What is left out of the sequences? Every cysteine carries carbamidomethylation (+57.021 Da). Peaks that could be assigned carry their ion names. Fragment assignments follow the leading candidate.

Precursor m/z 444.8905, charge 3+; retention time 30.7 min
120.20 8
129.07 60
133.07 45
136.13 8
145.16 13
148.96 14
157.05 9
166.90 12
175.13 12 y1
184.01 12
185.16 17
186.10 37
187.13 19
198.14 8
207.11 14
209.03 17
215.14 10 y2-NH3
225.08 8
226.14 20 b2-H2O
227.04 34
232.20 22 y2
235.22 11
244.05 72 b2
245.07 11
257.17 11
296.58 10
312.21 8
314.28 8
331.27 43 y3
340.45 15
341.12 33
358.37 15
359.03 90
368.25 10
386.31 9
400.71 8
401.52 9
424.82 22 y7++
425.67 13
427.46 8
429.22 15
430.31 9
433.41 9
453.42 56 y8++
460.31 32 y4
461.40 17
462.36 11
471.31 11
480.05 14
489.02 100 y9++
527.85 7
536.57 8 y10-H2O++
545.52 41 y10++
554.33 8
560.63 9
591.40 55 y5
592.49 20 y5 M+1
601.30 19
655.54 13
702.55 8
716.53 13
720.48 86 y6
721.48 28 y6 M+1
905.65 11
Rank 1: DQLAGKEMEVGR (confidence 99%)
Mods: none | Molecular formula: C54H93N17O20S | Precursor error: -0.5 ppm | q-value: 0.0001 | Protein: Outer membrane protein assembly factor BamD (bamD, A0A2N9AQJ1) | Measured neutral mass: 1331.650 Da

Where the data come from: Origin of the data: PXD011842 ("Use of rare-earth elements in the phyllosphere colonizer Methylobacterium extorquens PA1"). Species sampled: Methylorubrum extorquens PA1. The sample: strain: PA1; material: bacterial cells. The proteins were cleaved with trypsin. How were the spectra acquired? On Orbitrap Fusion, using HCD. Fragment masses are of low resolution, good to about 0.5 m/z.